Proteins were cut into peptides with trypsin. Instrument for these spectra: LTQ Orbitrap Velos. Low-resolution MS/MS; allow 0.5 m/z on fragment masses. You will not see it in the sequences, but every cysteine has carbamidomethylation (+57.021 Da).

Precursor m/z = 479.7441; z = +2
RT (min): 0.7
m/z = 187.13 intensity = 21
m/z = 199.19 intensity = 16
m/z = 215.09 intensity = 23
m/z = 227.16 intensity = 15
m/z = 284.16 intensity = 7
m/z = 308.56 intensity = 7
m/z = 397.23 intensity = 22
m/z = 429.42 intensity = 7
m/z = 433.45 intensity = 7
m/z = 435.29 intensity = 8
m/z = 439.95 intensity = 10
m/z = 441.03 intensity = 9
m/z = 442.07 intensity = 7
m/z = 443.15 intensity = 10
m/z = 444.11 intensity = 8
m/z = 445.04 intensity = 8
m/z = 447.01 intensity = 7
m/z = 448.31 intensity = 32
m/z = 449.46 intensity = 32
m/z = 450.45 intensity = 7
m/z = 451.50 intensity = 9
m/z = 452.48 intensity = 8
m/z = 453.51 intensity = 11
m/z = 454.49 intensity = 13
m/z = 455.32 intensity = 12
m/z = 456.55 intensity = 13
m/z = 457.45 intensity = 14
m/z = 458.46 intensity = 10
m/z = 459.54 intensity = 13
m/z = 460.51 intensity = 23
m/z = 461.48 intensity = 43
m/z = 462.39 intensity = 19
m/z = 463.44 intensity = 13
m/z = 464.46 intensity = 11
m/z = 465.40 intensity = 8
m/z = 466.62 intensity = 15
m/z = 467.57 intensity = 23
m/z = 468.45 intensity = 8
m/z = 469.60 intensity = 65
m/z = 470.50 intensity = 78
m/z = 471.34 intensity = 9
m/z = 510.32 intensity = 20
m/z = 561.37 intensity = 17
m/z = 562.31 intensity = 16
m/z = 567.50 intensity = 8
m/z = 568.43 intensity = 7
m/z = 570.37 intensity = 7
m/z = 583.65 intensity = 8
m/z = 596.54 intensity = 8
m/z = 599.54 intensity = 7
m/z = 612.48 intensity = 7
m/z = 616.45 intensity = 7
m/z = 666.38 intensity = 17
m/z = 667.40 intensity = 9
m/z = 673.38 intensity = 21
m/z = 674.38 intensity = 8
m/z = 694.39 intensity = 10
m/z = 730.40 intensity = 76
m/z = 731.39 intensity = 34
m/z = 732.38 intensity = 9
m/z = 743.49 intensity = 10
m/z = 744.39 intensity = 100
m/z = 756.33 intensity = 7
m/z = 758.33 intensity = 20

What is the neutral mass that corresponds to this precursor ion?
957.474 Da, where the mass equals 2 times (m/z − 1.00728).

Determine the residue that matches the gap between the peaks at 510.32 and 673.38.
Measured gap 163.06 versus residue mass 163.06: a match to tyrosine (Y).

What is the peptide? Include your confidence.
DVAYLSYK, 0.95

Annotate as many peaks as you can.
187.13 is a2, 215.09 is b2, 397.23 is y3, 470.50 is p-H2O²⁺, 510.32 is y4, 673.38 is y5, 674.38 is y5 isotope, 744.39 is y6